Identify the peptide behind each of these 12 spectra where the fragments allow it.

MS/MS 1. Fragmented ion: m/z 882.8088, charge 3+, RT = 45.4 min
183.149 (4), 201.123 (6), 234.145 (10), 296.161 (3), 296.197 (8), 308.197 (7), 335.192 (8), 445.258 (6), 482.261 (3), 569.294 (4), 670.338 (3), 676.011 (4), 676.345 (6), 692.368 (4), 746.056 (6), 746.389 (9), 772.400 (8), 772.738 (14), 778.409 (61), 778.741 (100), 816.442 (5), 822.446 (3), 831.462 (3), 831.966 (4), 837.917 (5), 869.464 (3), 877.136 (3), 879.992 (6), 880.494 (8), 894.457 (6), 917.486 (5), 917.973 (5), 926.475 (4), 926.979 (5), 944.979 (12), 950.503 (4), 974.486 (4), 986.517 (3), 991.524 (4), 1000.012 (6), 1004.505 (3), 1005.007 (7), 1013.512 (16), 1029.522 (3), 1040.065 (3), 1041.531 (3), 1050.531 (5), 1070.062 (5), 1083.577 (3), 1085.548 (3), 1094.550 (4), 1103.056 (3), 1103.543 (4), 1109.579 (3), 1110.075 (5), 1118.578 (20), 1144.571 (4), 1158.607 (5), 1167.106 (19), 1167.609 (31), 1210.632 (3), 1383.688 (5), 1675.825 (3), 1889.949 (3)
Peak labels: 234.15 is y2 | 335.19 is y3 | 482.26 is y4 | 569.29 is y5 | 1383.69 is y12 | 837.92 is y14^2 | 894.46 is y15^2 | 944.98 is y16^2 | 1013.51 is y17^2 | 1070.06 is y18^2 | 1118.58 is y19^2 | 1167.11 is y20^2 | 778.41 is y20^3 | 201.12 is b2 | 1004.51 is y17-H2O^2 | 1005.01 is y17-NH3^2 | 1109.58 is y19-H2O^2 | 1110.08 is y19-NH3^2 | 296.20 is b3-H2O | 877.14 is precursor-NH3^3 | 308.20 is LPP internal | 445.26 is PPIH internal | 778.74 is y20^3 iso1 | 1167.61 is y20^2 iso1
Potential peptides:
1. LSLPPIHTLYQPR(+28.03)FGNSQSFTSK (likely, 80%)

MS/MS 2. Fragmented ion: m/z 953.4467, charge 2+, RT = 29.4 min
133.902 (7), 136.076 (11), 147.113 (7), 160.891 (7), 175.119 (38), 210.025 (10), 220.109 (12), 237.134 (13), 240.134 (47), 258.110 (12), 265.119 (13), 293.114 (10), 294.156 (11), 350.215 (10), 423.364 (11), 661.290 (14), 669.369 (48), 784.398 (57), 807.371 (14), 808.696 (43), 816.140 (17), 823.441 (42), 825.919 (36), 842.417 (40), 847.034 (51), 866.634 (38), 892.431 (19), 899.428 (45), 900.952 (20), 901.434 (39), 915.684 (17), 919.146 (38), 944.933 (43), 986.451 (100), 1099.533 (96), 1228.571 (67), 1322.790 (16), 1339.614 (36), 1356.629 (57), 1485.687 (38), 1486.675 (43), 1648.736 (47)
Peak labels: 175.12 is y1 | 669.37 is y5 | 784.40 is y6 | 899.43 is y7 | 986.45 is y8 | 1099.53 is y9 | 1228.57 is y10 | 1356.63 is y11 | 1485.69 is y12 | 1648.74 is y13 | 1339.61 is y11-NH3 | 240.13 is b2-H2O | 661.29 is b5-NH3 | 944.93 is precursor-NH3^2 | 258.11 is EQ internal | 265.12 is EY-CO internal | 293.11 is EY internal | 136.08 is immonium Y
Potential peptides:
1. KEYEQELSDDLH(+15.99)VER (likely, 70%)

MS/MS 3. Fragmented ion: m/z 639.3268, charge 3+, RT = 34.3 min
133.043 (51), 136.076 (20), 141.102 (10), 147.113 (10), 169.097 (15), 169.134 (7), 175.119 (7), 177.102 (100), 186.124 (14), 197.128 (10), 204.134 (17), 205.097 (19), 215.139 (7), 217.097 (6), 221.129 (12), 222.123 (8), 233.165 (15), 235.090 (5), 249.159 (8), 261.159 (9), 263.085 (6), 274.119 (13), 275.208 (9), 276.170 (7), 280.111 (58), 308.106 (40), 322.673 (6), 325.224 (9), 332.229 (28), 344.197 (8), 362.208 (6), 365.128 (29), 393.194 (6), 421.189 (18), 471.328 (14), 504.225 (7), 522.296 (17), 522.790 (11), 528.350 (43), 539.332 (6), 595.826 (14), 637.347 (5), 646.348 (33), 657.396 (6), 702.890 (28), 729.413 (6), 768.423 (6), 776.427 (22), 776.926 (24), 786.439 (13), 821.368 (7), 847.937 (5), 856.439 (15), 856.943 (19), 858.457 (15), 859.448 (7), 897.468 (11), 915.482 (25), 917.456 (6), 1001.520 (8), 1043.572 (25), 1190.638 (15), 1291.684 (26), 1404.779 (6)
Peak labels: 204.13 is y1 | 332.23 is y2 | 528.35 is y4 | 657.40 is y5 | 786.44 is y6 | 915.48 is y7 | 1043.57 is y8 | 522.30 is y8^2 | 1190.64 is y9 | 595.83 is y9^2 | 1291.68 is y10 | 646.35 is y10^2 | 1404.78 is y11 | 702.89 is y11^2 | 776.43 is y12^2 | 856.44 is y13^2 | 205.10 is b2 | 365.13 is b3 | 186.12 is y1-H2O | 768.42 is y6-H2O | 897.47 is y7-H2O | 637.35 is y10-H2O^2 | 847.94 is y13-NH3^2 | 177.10 is a2 | 169.13 is PV-CO internal | 197.13 is PV internal | 215.14 is IT internal | 233.17 is FI-CO internal | 261.16 is FI internal | 276.17 is FK internal | 280.11 is FC(+57.02)-CO internal | 308.11 is FC(+57.02) internal | 325.22 is PVK internal | 344.20 is FIT-H2O internal | 362.21 is FIT internal | 421.19 is C(+57.02)FI internal | 133.04 is immonium C(cam) | 776.93 is y12^2 iso1 | 856.94 is y13^2 iso1
Potential peptides:
1. GFC(+57.02)FITFKEEEPVKK(+57.02) (likely, 70%)
2. GFC(+57.02)FITFKEEEPVK(+57.02)K (long shot, 5%)
Localization is not certain.

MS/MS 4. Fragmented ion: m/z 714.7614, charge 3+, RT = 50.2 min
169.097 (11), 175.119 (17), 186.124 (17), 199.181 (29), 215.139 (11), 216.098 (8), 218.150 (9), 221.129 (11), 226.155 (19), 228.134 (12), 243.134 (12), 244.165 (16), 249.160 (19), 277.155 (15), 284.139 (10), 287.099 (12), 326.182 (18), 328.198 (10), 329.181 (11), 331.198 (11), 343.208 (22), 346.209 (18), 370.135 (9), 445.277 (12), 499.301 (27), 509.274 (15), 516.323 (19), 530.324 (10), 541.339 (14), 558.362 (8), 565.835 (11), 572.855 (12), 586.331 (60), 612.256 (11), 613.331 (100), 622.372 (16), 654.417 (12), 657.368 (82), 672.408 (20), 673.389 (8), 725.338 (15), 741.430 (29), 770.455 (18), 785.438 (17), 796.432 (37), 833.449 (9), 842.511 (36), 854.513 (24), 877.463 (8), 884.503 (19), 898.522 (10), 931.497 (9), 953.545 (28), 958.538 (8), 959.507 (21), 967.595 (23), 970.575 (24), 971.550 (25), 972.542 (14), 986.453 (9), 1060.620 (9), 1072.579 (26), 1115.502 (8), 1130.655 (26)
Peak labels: 218.15 is y2 | 346.21 is y3 | 445.28 is y4 | 558.36 is y5 | 672.41 is y6 | 842.51 is y8 | 970.58 is y9 | 541.34 is b4 | 654.42 is b5 | 530.32 is b8^2 | 329.18 is y3-NH3 | 328.20 is y6-NH3^2 | 953.55 is y9-NH3
Potential peptides:
1. (+57.02)-LIKEIKNYIQGINLVQAK (long shot, 35%)
2. LIK(+57.02)EIKNYIQGINLVQAK (long shot, 25%)
3. LIKE(+57.02)IKNYIQGINLVQAK (long shot, 15%)
Localization is not certain.

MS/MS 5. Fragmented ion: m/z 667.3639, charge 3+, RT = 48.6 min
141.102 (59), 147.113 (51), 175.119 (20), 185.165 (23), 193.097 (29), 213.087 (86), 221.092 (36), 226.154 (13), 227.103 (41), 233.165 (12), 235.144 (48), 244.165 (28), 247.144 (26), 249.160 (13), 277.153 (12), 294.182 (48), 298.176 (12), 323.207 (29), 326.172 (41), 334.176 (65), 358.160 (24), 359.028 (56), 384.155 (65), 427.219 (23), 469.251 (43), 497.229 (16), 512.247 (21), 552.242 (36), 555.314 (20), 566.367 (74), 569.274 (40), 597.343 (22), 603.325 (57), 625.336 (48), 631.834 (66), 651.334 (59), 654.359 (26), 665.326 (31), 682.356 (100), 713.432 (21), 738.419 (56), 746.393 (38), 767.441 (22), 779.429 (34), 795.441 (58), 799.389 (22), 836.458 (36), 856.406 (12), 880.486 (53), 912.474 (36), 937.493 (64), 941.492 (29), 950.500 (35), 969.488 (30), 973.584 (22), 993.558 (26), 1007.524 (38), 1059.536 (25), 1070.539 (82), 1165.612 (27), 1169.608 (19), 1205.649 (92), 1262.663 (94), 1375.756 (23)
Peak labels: 147.11 is y1 | 294.18 is y2 | 651.33 is y5 | 326.17 is y5^2 | 779.43 is y6 | 880.49 is y7 | 993.56 is y8 | 1205.65 is y10 | 603.33 is y10^2 | 569.27 is b4 | 682.36 is b5 | 795.44 is b6 | 1007.52 is b8 | 277.15 is y2-NH3 | 552.24 is b4-NH3 | 665.33 is b5-NH3 | 654.36 is a5 | 767.44 is a6 | 334.18 is GYI internal | 358.16 is DEL internal | 384.16 is YGY internal | 427.22 is PDIT internal | 555.31 is PDITK internal
Potential peptides:
1. K(+57.02)YGYILPDITKDELFK (long shot, 30%)
2. (+57.02)-KYGYILPDITKDELFK (long shot, 30%)
3. KYGYILPD(+57.02)ITKDELFK (long shot, 10%)
Localization is not certain.

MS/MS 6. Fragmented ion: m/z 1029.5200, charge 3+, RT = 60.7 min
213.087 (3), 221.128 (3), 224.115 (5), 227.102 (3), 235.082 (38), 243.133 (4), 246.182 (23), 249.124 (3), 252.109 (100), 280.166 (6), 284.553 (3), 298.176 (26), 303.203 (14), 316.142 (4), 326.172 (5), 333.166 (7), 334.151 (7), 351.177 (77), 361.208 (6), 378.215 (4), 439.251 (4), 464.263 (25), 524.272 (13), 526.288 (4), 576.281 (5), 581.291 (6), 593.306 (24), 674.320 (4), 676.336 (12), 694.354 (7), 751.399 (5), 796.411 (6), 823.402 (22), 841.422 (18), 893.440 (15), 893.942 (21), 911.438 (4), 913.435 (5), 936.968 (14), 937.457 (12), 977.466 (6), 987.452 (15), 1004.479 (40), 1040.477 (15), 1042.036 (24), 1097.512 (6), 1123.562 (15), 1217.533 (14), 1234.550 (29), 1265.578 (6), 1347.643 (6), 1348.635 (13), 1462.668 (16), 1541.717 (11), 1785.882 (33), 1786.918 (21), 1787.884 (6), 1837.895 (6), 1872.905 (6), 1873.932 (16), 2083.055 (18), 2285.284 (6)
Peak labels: 246.18 is y2 | 361.21 is y3 | 524.27 is y4 | 751.40 is y6 | 911.44 is y7 | 1040.48 is y8 | 1234.55 is y9 | 1347.64 is y10 | 674.32 is y10^2 | 1462.67 is y11 | 1785.88 is y14 | 893.44 is y14^2 | 1872.91 is y15 | 936.97 is y15^2 | 2083.06 is y17 | 1042.04 is y17^2 | 1123.56 is y18^2 | 252.11 is b2 | 351.18 is b3 | 464.26 is b4 | 593.31 is b5 | 694.35 is b6 | 841.42 is b7 | 1004.48 is b8 | 1217.53 is y9-NH3 | 235.08 is b2-NH3 | 333.17 is b3-H2O | 334.15 is b3-NH3 | 576.28 is b5-NH3 | 676.34 is b6-H2O | 823.40 is b7-H2O | 987.45 is b8-NH3 | 224.12 is a2 | 221.13 is TF-CO internal | 243.13 is LE internal | 249.12 is TF internal | 280.17 is PIS-H2O internal | 298.18 is PIS internal | 893.94 is y14^2 iso1
Potential peptides:
1. NHVLETFYPISPIIDLH(+57.02)EC(+57.02)NIYDVK (likely, 65%)
2. NHVLETFYPISPIIDLHE(+57.02)C(+57.02)NIYDVK (long shot, 5%)
Localization is not certain.

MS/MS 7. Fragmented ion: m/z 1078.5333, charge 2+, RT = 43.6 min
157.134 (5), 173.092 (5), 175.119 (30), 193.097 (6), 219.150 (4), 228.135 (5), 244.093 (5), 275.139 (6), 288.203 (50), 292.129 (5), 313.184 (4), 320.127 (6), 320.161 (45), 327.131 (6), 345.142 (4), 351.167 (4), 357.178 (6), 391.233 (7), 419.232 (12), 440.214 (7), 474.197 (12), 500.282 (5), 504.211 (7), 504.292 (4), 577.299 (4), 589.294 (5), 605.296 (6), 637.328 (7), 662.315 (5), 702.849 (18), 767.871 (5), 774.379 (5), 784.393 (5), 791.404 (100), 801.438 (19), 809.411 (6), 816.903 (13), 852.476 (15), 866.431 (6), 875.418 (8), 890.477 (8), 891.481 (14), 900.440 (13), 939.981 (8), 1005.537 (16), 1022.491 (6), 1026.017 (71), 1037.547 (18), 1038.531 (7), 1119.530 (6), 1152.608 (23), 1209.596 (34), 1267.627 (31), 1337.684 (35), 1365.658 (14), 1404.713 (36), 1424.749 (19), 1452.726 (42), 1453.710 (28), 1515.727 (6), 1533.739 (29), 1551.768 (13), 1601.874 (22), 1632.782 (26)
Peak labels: 175.12 is y1 | 288.20 is y2 | 791.40 is y6 | 890.48 is y7 | 1037.55 is y8 | 1209.60 is y9 | 1337.68 is y10 | 1452.73 is y11 | 1551.77 is y12 | 900.44 is y14^2 | 228.14 is b2 | 357.18 is b3 | 605.30 is b5 | 1119.53 is b9 | 1365.66 is b11 | 774.38 is y6-NH3 | 1533.74 is y12-H2O | 767.87 is y12-NH3^2 | 440.21 is b4-H2O | 577.30 is a5 | 244.09 is NE internal | 292.13 is YQ internal | 327.13 is NET-H2O internal | 345.14 is NET internal | 504.21 is PYQD internal
Potential peptides:
1. INETFVDKD(+57.02)FVPYQDIR (likely, 70%)

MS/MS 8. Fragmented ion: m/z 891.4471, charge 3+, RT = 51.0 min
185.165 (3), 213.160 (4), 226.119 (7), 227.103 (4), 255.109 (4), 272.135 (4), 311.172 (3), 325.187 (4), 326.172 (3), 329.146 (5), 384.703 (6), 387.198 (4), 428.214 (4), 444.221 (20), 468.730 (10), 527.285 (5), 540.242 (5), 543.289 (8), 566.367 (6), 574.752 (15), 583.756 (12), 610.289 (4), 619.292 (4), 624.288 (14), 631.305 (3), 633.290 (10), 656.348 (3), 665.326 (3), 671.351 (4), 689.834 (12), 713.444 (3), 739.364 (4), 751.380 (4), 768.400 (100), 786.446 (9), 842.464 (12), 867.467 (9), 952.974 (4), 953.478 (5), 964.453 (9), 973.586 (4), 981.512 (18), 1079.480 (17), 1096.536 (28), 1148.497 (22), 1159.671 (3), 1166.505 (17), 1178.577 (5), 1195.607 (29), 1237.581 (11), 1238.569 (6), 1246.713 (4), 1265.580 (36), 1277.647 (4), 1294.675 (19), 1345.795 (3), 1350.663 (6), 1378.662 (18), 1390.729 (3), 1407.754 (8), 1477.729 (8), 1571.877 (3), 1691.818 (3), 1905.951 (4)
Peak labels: 387.20 is y3 | 444.22 is y4 | 543.29 is y5 | 671.35 is y6 | 768.40 is y7 | 384.70 is y7^2 | 867.47 is y8 | 981.51 is y9 | 1096.54 is y10 | 1195.61 is y11 | 1294.68 is y12 | 1407.75 is y13 | 272.14 is b2 | 964.45 is b9 | 1079.48 is b10 | 540.24 is b10^2 | 1166.51 is b11 | 583.76 is b11^2 | 1265.58 is b12 | 633.29 is b12^2 | 1378.66 is b13 | 689.83 is b13^2 | 1477.73 is b14 | 739.36 is b14^2 | 1691.82 is b16 | 952.97 is b18^2 | 751.38 is y7-NH3 | 1178.58 is y11-NH3 | 1277.65 is y12-NH3 | 1390.73 is y13-NH3 | 255.11 is b2-NH3 | 1148.50 is b11-H2O | 574.75 is b11-H2O^2 | 624.29 is b12-H2O^2 | 1237.58 is a12 | 1350.66 is a13 | 185.17 is VI-CO internal | 213.16 is VI internal | 226.12 is PQ internal | 311.17 is NVP internal | 325.19 is VPQ internal | 329.15 is QEA internal | 428.21 is VVDN internal | 953.48 is b18^2 iso1
Potential peptides:
1. DRPQEAD(-18.01)GIDSVIVVDNVPQVGPDR (likely, 70%)
2. DRPQEADGID(-18.01)SVIVVDNVPQVGPDR (long shot, 5%)
Localization is not certain.

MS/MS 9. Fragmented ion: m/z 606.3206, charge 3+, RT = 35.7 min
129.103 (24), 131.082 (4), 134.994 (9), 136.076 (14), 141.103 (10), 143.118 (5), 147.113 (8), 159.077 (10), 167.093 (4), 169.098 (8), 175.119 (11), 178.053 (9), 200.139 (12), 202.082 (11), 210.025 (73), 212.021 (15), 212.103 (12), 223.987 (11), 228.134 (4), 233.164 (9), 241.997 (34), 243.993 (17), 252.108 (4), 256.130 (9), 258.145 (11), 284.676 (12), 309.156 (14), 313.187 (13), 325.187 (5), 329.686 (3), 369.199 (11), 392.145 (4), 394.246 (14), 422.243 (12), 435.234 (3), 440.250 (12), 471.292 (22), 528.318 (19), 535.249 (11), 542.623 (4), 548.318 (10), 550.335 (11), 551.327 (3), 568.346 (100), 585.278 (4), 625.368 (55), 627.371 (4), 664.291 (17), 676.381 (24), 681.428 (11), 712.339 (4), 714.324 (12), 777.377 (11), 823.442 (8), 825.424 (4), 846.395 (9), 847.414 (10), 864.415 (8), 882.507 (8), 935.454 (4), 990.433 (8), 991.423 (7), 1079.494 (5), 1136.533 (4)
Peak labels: 147.11 is y1 | 471.29 is y4 | 568.35 is y5 | 284.68 is y5^2 | 681.43 is y6 | 882.51 is y8 | 535.25 is b4 | 664.29 is b5 | 777.38 is b6 | 864.42 is b7 | 935.45 is b8 | 1136.53 is b10 | 129.10 is y1-H2O | 551.33 is y5-NH3 | 256.13 is b2-NH3 | 846.40 is b7-H2O | 309.16 is PPN internal | 325.19 is NLP internal | 392.15 is FDE internal | 422.24 is NLPP internal
Potential peptides:
1. (+57.02)-SKFDELSASNLPPNLK (toss-up, 40%)
2. SK(+57.02)FDELSASNLPPNLK (long shot, 25%)
Localization is not certain.

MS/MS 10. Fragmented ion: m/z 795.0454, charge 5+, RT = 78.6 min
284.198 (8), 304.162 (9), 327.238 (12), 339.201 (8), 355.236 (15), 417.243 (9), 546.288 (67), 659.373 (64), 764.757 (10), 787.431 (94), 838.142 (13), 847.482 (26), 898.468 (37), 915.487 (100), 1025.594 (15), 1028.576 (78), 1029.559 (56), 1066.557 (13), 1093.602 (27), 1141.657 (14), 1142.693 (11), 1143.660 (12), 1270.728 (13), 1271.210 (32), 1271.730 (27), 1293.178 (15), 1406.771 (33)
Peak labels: 304.16 is y2 | 417.24 is y3 | 546.29 is y4 | 659.37 is y5 | 787.43 is y6 | 915.49 is y7 | 1028.58 is y8 | 1141.66 is y9 | 284.20 is b3 | 355.24 is b4 | 1025.59 is b9 | 1270.73 is b23^2 | 847.48 is b23^3 | 898.47 is y7-NH3 | 1406.77 is b26-NH3^2 | 327.24 is a4 | 339.20 is PLQ internal
Potential peptides:
1. LLGALC(+57.02)LQRPPVVSKPLTPLQEEMASLLQQIEIER with an M+1 precursor (very likely, 85%)
Chemical formula: C176H301N47O52S2; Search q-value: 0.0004; Protein: Large ribosomal subunit protein mL46 (MRPL46, Q9H2W6)

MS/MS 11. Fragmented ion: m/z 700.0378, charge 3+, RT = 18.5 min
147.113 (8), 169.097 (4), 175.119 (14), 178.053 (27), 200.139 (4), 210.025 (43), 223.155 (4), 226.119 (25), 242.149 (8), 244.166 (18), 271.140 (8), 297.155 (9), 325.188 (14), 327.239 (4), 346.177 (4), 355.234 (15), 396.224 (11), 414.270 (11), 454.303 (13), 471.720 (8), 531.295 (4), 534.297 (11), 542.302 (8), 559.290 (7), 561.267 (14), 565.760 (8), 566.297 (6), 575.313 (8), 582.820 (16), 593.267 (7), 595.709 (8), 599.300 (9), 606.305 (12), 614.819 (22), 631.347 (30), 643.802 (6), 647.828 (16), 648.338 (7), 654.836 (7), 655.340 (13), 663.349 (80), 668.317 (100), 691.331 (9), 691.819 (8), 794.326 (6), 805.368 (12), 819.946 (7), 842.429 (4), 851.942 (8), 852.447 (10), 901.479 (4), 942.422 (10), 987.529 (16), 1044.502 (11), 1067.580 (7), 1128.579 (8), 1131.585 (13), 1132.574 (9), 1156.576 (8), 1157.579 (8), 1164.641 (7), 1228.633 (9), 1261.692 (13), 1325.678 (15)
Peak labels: 147.11 is y1 | 1131.59 is y9 | 566.30 is y9^2 | 1228.63 is y10 | 614.82 is y10^2 | 1325.68 is y11 | 663.35 is y11^2 | 851.94 is y14^2 | 901.48 is y15^2 | 169.10 is b2 | 297.16 is b3 | 396.22 is b4 | 559.29 is b5 | 606.31 is y10-NH3^2 | 654.84 is y11-NH3^2 | 852.45 is b8-H2O | 531.30 is a5 | 325.19 is PQV internal
Potential peptides:
1. APQVYTIPPPKEQM(+57.02)AKDK (long shot, 10%)
2. APQVYTIPPPK(+57.02)EQMAKDK (long shot, 10%)
3. APQVYTIPPPKEQMAK(+57.02)DK (long shot, 10%)
Localization is not certain.

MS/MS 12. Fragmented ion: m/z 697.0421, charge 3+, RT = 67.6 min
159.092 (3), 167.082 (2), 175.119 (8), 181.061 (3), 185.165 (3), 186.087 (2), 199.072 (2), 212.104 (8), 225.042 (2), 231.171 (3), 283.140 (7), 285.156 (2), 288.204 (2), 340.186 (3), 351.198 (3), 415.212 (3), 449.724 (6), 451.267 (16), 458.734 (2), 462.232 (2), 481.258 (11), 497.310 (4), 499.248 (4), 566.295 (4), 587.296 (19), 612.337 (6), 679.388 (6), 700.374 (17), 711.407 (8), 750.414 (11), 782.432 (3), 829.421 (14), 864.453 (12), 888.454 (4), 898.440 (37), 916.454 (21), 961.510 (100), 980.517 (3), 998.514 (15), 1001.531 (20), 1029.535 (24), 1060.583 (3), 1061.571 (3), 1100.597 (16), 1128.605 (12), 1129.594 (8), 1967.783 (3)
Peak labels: 175.12 is y1 | 288.20 is y2 | 451.27 is y3 | 566.30 is y4 | 679.39 is y5 | 340.19 is y5^2 | 750.41 is y6 | 864.45 is y7 | 961.51 is y8 | 481.26 is y8^2 | 1060.58 is y9 | 587.30 is b4 | 700.37 is b5 | 829.42 is b6 | 415.21 is b6^2 | 916.45 is b7 | 458.73 is b7^2 | 1029.54 is b8 | 1128.61 is b9 | 898.44 is b7-H2O | 449.72 is b7-H2O^2 | 888.45 is a7 | 186.09 is NA internal | 212.10 is PN internal | 283.14 is PNA internal
Potential peptides:
1. (+57.02)-RFPELESLVPNALDYIR (likely, 65%)
2. RFPE(+57.02)LESLVPNALDYIR (long shot, 5%)
Localization is not certain.

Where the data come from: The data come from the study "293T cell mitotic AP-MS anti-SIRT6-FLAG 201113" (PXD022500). The analysed material came from Homo sapiens. The proteins had been digested by trypsin. Instrument and fragmentation method: Q Exactive HF, HCD.